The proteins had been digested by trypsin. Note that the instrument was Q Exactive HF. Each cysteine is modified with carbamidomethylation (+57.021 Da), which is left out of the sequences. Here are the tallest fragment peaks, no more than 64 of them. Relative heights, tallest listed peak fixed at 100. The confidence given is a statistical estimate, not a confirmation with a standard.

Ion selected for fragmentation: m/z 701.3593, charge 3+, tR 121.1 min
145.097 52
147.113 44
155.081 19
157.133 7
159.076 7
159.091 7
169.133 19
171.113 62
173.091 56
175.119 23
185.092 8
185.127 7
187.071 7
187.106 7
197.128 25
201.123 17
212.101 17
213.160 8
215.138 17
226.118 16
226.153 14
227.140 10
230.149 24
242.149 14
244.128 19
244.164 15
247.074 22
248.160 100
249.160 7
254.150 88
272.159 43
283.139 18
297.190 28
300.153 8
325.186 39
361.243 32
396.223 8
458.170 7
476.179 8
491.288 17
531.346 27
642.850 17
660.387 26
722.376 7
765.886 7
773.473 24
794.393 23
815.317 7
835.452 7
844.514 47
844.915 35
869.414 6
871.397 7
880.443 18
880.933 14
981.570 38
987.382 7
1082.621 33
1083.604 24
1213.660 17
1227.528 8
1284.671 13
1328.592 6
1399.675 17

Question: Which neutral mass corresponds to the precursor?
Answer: In daltons, 2101.056, from (m/z − 1.00728) × 3.

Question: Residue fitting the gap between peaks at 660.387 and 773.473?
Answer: The spacing comes out at 113.086. That corresponds to leucine or isoleucine (L/I), residue mass 113.084.

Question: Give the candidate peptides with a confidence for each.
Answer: GLTAATGMDAMTHAIEGLITK 99%

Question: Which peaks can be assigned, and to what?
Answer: [(248.160, "y2"), (254.150, "b3-H2O"), (171.113, "b2"), (173.091, "int(TA)"), (145.097, "int(TA-CO)"), (844.514, "y8"), (147.113, "y1"), (272.159, "b3"), (325.186, "b4-H2O"), (981.570, "y9"), (844.915, "y16(2+)"), (1082.621, "y10"), (361.243, "y3"), (531.346, "y5"), (660.387, "y6"), (197.128, "int(LT-H2O)"), (773.473, "y7"), (230.149, "y2-H2O"), (794.393, "y15(2+)"), (247.074, "int(MD)"), (244.128, "int(TAA)"), (155.081, "int(TA-H2O)"), (880.443, "y17(2+)"), (215.138, "int(LT)"), (491.288, "y9(2+)"), (642.850, "y12(2+)"), (1213.660, "y11"), (226.118, "int(TAA-H2O)"), (244.164, "a3"), (300.153, "int(IEG)"), (396.223, "b5-H2O"), (765.886, "y14(2+)"), (159.076, "int(TG)"), (185.127, "int(AI)"), (187.071, "int(DA)"), (871.397, "b10-H2O"), (157.133, "int(AI-CO)")]